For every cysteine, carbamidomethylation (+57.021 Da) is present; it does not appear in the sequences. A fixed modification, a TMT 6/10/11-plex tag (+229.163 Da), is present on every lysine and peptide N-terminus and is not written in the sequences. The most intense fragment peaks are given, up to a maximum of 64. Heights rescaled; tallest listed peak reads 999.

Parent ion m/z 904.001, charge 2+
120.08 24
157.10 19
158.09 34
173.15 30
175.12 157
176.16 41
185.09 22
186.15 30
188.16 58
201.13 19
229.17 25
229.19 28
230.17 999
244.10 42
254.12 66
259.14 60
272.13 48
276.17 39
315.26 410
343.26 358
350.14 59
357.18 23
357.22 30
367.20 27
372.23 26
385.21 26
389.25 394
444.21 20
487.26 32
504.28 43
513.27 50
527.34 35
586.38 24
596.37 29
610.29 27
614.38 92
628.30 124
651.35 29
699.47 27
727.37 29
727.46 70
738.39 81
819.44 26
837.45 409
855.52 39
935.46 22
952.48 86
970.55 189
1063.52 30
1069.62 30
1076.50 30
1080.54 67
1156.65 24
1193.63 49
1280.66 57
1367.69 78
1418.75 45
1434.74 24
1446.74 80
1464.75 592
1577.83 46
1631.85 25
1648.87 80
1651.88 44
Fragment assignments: {"imm F": 120.08, "PS-CO internal": 157.10, "y1-NH3": 158.09, "y1": 175.12, "PS internal": 185.09, "SL internal": 201.13, "whole tag": 230.17, "QD internal": 244.10, "PSS-H2O internal": 254.12, "y2-NH3": 259.14, "PSS internal": 272.13, "y2": 276.17, "a1": 315.26, "b1": 343.26, "SFD internal": 350.14, "LQD internal": 357.18, "y3-NH3": 372.23, "PSSL internal": 385.21, "y3": 389.25, "SLQD internal": 444.21, "y4-NH3": 487.26, "y4": 504.28, "PSSLQ internal": 513.27, "b3": 527.34, "a4": 586.38, "b4-H2O": 596.37, "b4": 614.38, "PSSLQD internal": 628.30, "y5": 651.35, "a5": 699.47, "b5": 727.46, "y6": 738.39, "y7-H2O": 819.44, "y7": 837.45, "b6": 855.52, "y8-NH3": 935.46, "y8": 952.48, "b7": 970.55, "y9-NH3": 1063.52, "b8": 1069.62, "y9": 1080.54, "b9": 1156.65, "y10": 1193.63, "y11": 1280.66, "y12": 1367.69, "b11": 1418.75, "y13-H2O": 1446.74, "y13": 1464.75}
Proposed sequence: LPSSLQDVSFDLTR (high, 99%)
Modifications: only the fixed ones; Theoretical neutral mass: 1805.9726 Da; Bonds covered: 13 of 13; Organism: Desulfitobacterium hafniense; Neutral mass: 1805.987 Da; Residues the ladder does not order: none

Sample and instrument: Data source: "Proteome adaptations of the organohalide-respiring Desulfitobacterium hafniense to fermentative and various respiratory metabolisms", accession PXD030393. In terms of species, the sample is from Desulfitobacterium hafniense DCB-2. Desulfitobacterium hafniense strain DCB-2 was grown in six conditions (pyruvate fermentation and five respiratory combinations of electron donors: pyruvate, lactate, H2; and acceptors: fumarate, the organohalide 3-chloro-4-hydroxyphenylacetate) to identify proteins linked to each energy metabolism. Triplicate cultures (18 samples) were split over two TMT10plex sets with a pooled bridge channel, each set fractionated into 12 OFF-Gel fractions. Conditions of this sample: strain: DCB-2; material: cells; extract: OFF-Gel peptide fraction; fraction: 01. The enzyme used for digestion was trypsin. Acquisition details: instrument Orbitrap Fusion Lumos, fragmentation HCD.